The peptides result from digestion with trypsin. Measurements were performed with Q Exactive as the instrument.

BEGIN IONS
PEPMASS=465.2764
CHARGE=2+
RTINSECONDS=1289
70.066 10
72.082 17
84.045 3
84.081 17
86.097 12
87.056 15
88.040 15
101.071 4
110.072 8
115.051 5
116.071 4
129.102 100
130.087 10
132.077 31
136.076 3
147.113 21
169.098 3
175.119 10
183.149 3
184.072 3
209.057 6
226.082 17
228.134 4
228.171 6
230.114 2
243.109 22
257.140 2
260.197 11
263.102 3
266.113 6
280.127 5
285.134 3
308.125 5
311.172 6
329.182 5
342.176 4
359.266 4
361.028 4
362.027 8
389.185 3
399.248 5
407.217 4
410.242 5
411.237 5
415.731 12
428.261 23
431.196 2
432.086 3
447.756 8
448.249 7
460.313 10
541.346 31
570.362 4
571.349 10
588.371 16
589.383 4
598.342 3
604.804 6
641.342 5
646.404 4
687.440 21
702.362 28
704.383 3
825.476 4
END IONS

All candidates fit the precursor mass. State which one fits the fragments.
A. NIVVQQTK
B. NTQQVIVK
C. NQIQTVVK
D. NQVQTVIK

D, that is, NQVQTVIK.

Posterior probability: 0.99
Peak annotations:
129.102: y1-H2O
243.109: b2
147.113: y1
687.440: y6
72.082: immonium V
84.081: immonium K-NH3
226.082: b2-NH3
588.371: y5
87.056: a1
86.097: immonium L/I
260.197: y2
130.087: y1-NH3
571.349: y5-NH3
460.313: y4
311.172: VQT-H2O internal
329.182: VQT internal
399.248: y7-H2O 2+
342.176: b3
359.266: y3
570.362: y5-H2O
101.071: immonium Q
84.045: immonium Q-NH3